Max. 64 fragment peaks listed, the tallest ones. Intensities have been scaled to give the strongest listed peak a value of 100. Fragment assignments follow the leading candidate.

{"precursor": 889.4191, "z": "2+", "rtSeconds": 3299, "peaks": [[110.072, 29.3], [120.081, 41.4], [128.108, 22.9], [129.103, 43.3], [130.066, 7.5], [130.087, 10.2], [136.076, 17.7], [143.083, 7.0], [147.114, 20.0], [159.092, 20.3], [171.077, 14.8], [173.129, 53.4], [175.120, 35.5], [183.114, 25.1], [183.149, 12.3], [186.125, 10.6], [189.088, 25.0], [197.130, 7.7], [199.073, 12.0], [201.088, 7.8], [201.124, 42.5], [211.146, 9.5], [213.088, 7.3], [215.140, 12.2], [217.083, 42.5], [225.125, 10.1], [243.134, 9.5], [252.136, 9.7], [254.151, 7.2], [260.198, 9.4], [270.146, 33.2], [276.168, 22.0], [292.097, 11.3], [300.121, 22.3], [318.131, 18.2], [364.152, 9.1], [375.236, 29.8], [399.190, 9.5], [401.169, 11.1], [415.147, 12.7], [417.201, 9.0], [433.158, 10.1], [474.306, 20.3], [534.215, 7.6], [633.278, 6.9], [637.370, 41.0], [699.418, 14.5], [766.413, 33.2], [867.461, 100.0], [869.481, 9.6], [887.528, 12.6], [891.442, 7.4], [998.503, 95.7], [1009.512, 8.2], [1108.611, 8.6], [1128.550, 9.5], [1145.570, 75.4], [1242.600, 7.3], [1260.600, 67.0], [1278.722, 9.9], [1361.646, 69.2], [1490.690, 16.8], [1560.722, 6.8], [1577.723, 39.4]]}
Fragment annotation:
  120.081 Imm-F
  136.076 Imm-Y
  171.077 internal TS-18
  173.129 a2
  175.120 y1
  183.114 b2-18
  189.088 internal TS
  199.073 internal SE-18
  201.124 b2
  217.083 internal SE
  270.146 b3-18
  276.168 y2
  300.121 internal TSE-18
  318.131 internal TSE
  364.152 internal TDF
  375.236 y3
  399.190 b4-18
  417.201 b4
  433.158 internal SETD
  474.306 y4
  633.278 b6
  637.370 y5
  766.413 y6
  867.461 y7
  998.503 y8
  1128.550 y9-17
  1145.570 y9
  1260.600 y10
  1361.646 y11
  1490.690 y12
  1577.723 y13
Plausible peptides:
1) VTSETDFMTEYVVTR: 99%
Theoretical neutral mass: 1776.8240 Da
Intensity explained: 72%
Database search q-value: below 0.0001
Residues whose order the peaks leave open: V1-T2

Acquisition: Cleaved with trypsin. Fragmentation technique: HCD.